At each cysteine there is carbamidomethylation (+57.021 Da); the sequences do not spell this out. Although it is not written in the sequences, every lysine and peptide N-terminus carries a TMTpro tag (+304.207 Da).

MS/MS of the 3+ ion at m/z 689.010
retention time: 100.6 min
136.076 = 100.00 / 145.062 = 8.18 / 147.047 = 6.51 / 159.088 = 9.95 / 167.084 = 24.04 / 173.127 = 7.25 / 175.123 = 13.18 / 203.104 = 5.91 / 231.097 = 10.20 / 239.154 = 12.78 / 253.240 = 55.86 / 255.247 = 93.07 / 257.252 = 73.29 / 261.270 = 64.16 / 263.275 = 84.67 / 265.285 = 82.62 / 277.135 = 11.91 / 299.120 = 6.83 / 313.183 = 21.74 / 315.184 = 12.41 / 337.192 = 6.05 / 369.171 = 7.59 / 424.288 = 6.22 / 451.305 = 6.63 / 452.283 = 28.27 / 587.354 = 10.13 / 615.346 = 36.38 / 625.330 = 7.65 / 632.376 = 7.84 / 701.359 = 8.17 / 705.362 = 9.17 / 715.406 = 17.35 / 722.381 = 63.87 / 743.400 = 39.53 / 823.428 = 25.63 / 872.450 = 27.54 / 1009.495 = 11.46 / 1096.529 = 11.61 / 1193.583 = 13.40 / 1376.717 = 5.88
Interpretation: FYQEPSGETPSSLYR (99%)
Formula: C87[13C]7H138N20[15N]2O30
Calculated monoisotopic mass: 2064.0125 Da
Explained intensity: 39%
Backbone bonds with an ion: 9 of 14
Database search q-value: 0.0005
From protein: THO complex subunit 2 (Thoc2, A0A8C2M7L1)
Measured neutral mass: 2064.008 Da
Fragment matches:
ion	m/z
imm. Y	136.076
a1	424.288
b1	452.283
a2	587.354
b2	615.346
y5	625.330
y6-NH3	705.362
a3	715.406
y6	722.381
b3	743.400
y7	823.428
b4	872.450
y9	1009.495
y10	1096.529
y11	1193.583

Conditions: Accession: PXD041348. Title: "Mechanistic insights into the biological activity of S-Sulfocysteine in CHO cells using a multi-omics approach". The specimen is from Cricetulus griseus. Recorded for this sample: run type: fraction series; strain: CHO-K1 GS; material: cells; extract: tryptic peptides, high pH reversed-phase fraction; fraction: fraction 2. Proteins were subjected to digestion with trypsin. The data come from timsTOF Pro.